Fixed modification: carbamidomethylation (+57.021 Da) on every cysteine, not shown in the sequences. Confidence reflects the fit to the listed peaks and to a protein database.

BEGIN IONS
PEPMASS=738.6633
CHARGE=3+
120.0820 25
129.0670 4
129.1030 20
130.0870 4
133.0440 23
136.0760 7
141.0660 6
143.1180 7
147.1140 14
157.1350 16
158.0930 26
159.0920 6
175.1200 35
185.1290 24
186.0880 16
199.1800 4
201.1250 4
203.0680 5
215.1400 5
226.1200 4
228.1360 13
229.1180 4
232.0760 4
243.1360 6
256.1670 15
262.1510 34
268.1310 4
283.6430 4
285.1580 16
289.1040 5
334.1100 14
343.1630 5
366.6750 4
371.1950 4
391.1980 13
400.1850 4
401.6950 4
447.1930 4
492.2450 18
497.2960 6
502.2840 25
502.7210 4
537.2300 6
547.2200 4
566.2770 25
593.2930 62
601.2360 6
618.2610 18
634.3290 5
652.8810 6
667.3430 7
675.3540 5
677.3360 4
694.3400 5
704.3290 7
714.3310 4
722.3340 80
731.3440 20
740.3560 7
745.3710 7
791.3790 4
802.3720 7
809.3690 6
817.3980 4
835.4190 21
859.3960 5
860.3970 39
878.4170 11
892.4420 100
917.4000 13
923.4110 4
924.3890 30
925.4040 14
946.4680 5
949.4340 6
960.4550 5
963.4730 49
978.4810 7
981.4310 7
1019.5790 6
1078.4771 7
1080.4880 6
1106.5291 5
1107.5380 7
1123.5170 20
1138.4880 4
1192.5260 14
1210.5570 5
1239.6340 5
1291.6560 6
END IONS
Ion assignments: y1+ (175.1200), y2+ (262.1510), y3+ (391.1980), y4+ (492.2450), y5+ (593.2930), y6+ (722.3340), y7+ (835.4190), y8+ (892.4420), y9+ (963.4730), y10+ (1123.5170), y11+ (1210.5570), b2+ (186.0880), b3+ (285.1580), b4+ (400.1850), b5+ (547.2200), b6+ (618.2610), b7+ (731.3440), b8+ (802.3720), b9+ (917.4000), y6-H2O+ (704.3290), y7-H2O+ (817.3980), y11-H2O+ (1192.5260), b3-NH3+ (268.1310), b6-NH3+ (601.2360), b7-CH4SO+ (667.3430), a2+ (158.0930), int AG (129.0670), int AL-CO (157.1350), int AL (185.1290), int DS (203.0680), int LE-CO (215.1400), int CA (232.0760), int LE (243.1360), int ALA (256.1670), int DM(ox)A (334.1100), int ALAD (371.1950), int DM(ox)AL (447.1930), immonium C(cam) (133.0440)
Candidate sequences:
1. NAVDM(ox)ALADSSCAGLETTESR [very strong]
PTMs: oxidation on M5; Explained intensity: 63%; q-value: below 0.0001; Observed mass: 2212.968 Da; Order not fixed by the main ion series: N1-A2

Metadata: Origin (species): Arabidopsis thaliana. Soluble proteins from ground 6 DAS seedlings in HEPES buffer, short SDS-PAGE, in-gel trypsin digestion; nanoLC on a 40 cm C18 column, 60 min gradient, Q Exactive HF DDA (top 30). Recorded for this sample: strain: Col-0; genotype: wild type; material: seedlings (cotyledons); treatment: none (no lincomycin); time: 6 days after sowing; extract: soluble protein fraction. The digest was prepared with trypsin.